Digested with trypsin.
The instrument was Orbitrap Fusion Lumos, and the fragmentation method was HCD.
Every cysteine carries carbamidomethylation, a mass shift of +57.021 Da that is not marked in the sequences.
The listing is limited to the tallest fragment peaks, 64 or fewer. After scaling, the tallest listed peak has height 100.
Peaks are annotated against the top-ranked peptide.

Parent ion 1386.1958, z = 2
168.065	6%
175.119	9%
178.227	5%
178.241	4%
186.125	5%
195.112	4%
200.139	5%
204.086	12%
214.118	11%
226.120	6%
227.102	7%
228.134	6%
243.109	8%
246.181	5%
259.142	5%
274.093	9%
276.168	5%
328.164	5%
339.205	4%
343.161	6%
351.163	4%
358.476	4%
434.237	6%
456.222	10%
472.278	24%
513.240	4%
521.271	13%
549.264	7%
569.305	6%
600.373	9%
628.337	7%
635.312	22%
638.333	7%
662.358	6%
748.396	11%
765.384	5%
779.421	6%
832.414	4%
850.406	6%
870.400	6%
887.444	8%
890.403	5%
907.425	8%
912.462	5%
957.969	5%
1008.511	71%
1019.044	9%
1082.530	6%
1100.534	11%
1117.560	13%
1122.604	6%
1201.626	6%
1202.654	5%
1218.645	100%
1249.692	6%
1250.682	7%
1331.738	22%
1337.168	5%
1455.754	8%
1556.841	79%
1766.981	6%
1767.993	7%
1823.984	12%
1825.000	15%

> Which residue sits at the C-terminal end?
Arginine, R.

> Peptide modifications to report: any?
Yes, modified as follows: phosphorylation on S6.

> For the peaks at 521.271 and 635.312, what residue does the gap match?
That is a gap of 114.041, so it matches asparagine (N) (residue mass 114.043).

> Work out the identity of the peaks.
175.119 y1, 186.125 a2, 200.139 IN-28 internal, 214.118 b2, 226.120 PQ internal, 228.134 IN internal, 243.109 NQ internal, 259.142 y2-17, 276.168 y2, 328.164 b3, 339.205 LPQ internal, 434.237 y4, 456.222 b4, 521.271 y5, 569.305 b5, 635.312 y6, 638.333 b6-98, 748.396 y7, 850.406 b8-98, 907.425 b9-98, 1008.511 y9, 1117.560 b11-98, 1201.626 y11-17, 1218.645 y11, 1331.738 y12, 1455.754 b14-98, 1556.841 y14, 1766.981 y16, 1767.993 y16 M+1, 1823.984 y17, 1825.000 y17 M+1

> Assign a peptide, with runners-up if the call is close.
NVNQLS[Phospho]PDGPLPQLPLPYINSSATR
Conf.: 99%

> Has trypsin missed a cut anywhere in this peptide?
No, none.

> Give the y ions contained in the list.
y1, y2, y4, y5, y6, y7, y9, y11, y12, y14, y16 and y17.

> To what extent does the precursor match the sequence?
Against the calculated m/z of 1386.1918, the error is +2.9 ppm.